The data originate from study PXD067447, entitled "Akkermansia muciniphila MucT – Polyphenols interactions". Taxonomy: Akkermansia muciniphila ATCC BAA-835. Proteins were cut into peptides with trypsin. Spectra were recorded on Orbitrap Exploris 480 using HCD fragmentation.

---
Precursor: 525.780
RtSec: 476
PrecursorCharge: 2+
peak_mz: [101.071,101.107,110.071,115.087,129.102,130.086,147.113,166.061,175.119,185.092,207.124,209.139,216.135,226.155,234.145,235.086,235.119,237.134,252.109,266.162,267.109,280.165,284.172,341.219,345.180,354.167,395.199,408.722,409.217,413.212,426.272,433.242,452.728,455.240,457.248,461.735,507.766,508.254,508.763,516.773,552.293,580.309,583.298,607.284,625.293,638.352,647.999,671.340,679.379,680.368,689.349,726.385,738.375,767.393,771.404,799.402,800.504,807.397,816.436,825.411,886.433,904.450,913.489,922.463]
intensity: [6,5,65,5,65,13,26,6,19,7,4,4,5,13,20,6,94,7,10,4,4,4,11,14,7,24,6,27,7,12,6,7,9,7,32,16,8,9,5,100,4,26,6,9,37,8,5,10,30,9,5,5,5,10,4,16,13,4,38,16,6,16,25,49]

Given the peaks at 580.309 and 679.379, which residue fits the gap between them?
Measured gap 99.070 versus residue mass 99.068: a match to valine (V).

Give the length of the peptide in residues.
9 residues in total.

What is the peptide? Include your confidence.
HPHVFAQSK
Conf.: 99%
Also possible: none found

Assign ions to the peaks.
147.113 (y1); 234.145 (y2); 433.242 (y4); 580.309 (y5); 679.379 (y6); 816.436 (y7); 408.722 (y7^2+); 913.489 (y8); 457.248 (y8^2+); 235.119 (b2); 689.349 (b6); 345.180 (b6^2+); 904.450 (b8); 452.728 (b8^2+); 129.102 (y1-H2O); 130.086 (y1-NH3); 216.135 (y2-H2O); 354.167 (b3-H2O); 671.340 (b6-H2O); 799.402 (b7-H2O); 886.433 (b8-H2O); 207.124 (a2); 516.773 (precursor-H2O^2+); 209.139 (int HV-CO); 237.134 (int HV); 455.240 (int HVFA); 552.293 (int PHVFA); 101.071 (immonium Q); 101.107 (immonium K); 110.071 (immonium H)